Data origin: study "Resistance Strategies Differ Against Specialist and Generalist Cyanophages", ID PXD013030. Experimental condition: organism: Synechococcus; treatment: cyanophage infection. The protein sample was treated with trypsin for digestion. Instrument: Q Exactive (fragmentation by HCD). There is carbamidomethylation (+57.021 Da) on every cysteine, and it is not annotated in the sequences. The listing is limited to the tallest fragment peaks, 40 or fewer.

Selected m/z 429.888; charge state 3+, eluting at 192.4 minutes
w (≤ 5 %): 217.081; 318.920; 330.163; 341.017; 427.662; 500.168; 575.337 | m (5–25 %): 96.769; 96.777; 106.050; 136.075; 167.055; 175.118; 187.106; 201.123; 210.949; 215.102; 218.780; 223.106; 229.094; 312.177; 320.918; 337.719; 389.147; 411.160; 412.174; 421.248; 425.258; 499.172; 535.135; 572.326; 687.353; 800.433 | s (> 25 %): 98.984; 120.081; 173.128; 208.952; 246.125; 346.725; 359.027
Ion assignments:
120.081 → immonium F
175.118 → y1
246.125 → a2
312.177 → y2
389.147 → b3
425.258 → y3
572.326 → y4
687.353 → y5
800.433 → y6
ID: CIDVIDFLHR
How sure: 99%
Elemental formula: C57H90N16O16S | Theoretical neutral mass: 1286.6441 Da | Explained intensity: 21% | Cleavages seen: 7 of 9 | Residues whose order the peaks leave open: C1-D3